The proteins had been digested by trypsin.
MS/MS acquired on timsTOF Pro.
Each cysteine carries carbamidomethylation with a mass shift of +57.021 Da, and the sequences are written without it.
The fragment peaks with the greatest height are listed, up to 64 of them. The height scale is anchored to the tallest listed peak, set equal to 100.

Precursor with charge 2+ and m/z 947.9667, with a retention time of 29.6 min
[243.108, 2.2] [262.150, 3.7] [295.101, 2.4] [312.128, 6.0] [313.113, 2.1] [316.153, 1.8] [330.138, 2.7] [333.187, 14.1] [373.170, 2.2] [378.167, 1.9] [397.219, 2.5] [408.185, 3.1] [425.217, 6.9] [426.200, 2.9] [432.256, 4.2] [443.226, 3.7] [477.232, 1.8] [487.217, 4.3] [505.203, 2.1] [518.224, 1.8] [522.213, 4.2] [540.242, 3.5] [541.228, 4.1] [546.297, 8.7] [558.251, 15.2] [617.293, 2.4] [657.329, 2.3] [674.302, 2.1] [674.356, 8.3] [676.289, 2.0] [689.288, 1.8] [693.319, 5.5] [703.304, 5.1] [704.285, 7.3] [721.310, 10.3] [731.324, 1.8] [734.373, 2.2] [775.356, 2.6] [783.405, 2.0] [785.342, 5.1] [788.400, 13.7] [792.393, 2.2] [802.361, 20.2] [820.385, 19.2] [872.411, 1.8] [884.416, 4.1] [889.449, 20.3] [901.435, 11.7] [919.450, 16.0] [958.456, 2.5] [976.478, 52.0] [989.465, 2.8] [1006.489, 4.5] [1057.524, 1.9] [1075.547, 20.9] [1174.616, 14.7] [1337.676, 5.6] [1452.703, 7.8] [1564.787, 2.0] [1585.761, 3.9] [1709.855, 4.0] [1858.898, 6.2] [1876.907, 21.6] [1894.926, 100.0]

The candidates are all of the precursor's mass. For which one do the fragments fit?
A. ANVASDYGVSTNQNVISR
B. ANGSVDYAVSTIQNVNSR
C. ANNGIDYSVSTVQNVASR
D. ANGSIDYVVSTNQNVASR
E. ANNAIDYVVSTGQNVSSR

Pick D, ANGSIDYVVSTNQNVASR. Matching b and y ions: 8 for A, 5 for B, 6 for C, 22 for D and 2 for E.

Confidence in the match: firm, 99%
Ion assignments:
  243.108 b3
  262.150 y2
  312.128 b4-H2O
  313.113 b4-NH3
  330.138 b4
  333.187 y3
  373.170 internal-GSID
  378.167 internal-DYV
  425.217 b5-H2O
  426.200 b5-NH3
  432.256 y4
  443.226 b5
  477.232 internal-DYVV
  540.242 b6-H2O
  541.228 b6-NH3
  546.297 y5
  558.251 b6
  657.329 y6-NH3
  674.356 y6
  693.319 a7
  703.304 b7-H2O
  704.285 b7-NH3
  721.310 b7
  783.405 y14^2+
  788.400 y7
  820.385 b8
  872.411 y8-NH3
  889.449 y8
  901.435 b9-H2O
  919.450 b9
  976.478 y9
  989.465 b10-NH3
  1006.489 b10
  1057.524 y10-H2O
  1075.547 y10
  1174.616 y11
  1337.676 y12
  1452.703 y13
  1709.855 y16
  1894.926 p